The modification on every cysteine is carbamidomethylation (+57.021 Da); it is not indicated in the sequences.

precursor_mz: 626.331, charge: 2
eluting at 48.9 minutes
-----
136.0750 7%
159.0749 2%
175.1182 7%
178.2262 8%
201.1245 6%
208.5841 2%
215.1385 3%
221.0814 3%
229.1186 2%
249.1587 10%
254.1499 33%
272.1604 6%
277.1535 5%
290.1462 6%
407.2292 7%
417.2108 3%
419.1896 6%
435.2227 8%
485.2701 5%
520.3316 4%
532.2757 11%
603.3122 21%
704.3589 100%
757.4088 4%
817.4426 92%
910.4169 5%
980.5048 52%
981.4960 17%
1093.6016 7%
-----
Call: GTLYITAIEDR - almost certain, 99%
PTMs: none; Molecular formula: C55H90N14O19; Explained intensity: 87%; Cleavages seen: 9 of 10; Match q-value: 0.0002; Stretches of unproven order: G1-T2
Annotated peaks: 175.1182 -> y1, 290.1462 -> y2, 419.1896 -> y3, 532.2757 -> y4, 603.3122 -> y5, 704.3589 -> y6, 817.4426 -> y7, 980.5048 -> y8, 1093.6016 -> y9, 159.0749 -> b2, 272.1604 -> b3, 435.2227 -> b4, 254.1499 -> b3-H2O, 417.2108 -> b4-H2O, 407.2292 -> a4, 215.1385 -> internal TL, 249.1587 -> internal LY-CO, 277.1535 -> internal LY, 136.0750 -> imm. Y

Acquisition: Biological source: Drosophila melanogaster. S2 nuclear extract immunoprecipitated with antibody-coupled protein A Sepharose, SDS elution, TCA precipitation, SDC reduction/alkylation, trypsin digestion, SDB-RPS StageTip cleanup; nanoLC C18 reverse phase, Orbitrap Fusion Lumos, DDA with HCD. Enzymatic digestion was performed using trypsin. Acquired on Orbitrap Fusion Lumos.